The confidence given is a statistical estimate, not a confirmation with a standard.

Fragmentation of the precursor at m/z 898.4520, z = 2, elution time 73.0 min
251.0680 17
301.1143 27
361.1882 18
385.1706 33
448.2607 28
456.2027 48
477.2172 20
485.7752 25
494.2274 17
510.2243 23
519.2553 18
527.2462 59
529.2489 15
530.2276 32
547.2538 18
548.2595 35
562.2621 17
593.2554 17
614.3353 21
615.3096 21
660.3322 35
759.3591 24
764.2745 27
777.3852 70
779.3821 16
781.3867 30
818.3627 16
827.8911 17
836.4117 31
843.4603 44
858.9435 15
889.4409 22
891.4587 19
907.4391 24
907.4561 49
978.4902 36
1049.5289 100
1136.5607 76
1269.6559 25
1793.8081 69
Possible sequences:
* FVNDAISAAANEYVSPK, probability 90%
Mods: none
Formula: C80H122N20O27
Precursor mass error: +5.9 ppm
Share of listed intensity explained: 38%
Bond coverage: 7 of 16
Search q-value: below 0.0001
From protein: Meiotically up-regulated gene 190 protein (mug190, Q9USG8)
Position in protein: 430-446
Protein's organism: Schizosaccharomyces pombe
Stretches of unproven order: F1-N3, D4-A5, N11-K17
Peak identities:
251.0680 17 unassigned
301.1143 27 internal NDA
361.1882 18 b3
385.1706 33 unassigned
448.2607 28 unassigned
456.2027 48 unassigned
477.2172 20 unassigned
485.7752 25 unassigned
494.2274 17 unassigned
510.2243 23 unassigned
519.2553 18 a5
527.2462 59 unassigned
529.2489 15 b5-H2O
530.2276 32 b5-NH3
547.2538 18 b5
548.2595 35 unassigned
562.2621 17 unassigned
593.2554 17 unassigned
614.3353 21 unassigned
615.3096 21 unassigned
660.3322 35 b6
759.3591 24 unassigned
764.2745 27 unassigned
777.3852 70 unassigned
779.3821 16 unassigned
781.3867 30 unassigned
818.3627 16 unassigned
827.8911 17 unassigned
836.4117 31 y7
843.4603 44 unassigned
858.9435 15 unassigned
889.4409 22 b9
891.4587 19 unassigned
907.4391 24 unassigned
907.4561 49 y8
978.4902 36 y9
1049.5289 100 y10
1136.5607 76 y11
1269.6559 25 unassigned
1793.8081 69 unassigned

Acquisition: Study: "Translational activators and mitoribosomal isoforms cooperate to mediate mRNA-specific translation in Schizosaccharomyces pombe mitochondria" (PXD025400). The sample is from Schizosaccharomyces pombe 927. Sample details: material: mitochondria; extract: anti-cMyc immunoprecipitate. Peptides were produced with trypsin as the protease. Note that the instrument was timsTOF Pro.